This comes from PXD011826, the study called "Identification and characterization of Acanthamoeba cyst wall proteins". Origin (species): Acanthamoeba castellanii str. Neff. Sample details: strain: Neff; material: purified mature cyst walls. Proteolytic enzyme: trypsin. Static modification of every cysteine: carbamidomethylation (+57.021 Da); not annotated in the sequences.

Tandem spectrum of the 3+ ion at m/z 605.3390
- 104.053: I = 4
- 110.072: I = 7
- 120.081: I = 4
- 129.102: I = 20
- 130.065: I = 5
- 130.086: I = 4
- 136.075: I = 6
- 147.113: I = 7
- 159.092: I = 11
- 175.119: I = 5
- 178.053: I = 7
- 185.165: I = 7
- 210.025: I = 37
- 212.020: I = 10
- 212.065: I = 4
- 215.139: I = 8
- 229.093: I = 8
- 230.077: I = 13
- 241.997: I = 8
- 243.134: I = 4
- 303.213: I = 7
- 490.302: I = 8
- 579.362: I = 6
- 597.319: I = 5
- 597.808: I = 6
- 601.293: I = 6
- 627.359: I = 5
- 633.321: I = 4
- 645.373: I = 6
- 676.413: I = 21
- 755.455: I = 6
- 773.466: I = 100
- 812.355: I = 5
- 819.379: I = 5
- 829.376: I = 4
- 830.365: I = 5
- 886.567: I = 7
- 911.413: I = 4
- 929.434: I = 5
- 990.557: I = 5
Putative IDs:
- NNVTGTGANVIPPPVVHK - strong
Molecular formula: C80H132N24O24 | Calculated mass: 1812.9846 Da | Error: +5.8 ppm | Order not fixed by the main ion series: V3-N9, V10-I11, P14-H17
Peak identities:
- 110.07: imm H
- 129.10: y1-H2O
- 130.09: y1-NH3
- 147.11: y1
- 212.07: b2-NH3
- 229.09: b2
- 490.30: int. PPPVV
- 579.36: y5
- 627.36: int. PPPVVH
- 676.41: y6
- 773.47: y7
- 812.36: b9-NH3
- 829.38: b9
- 911.41: b10-NH3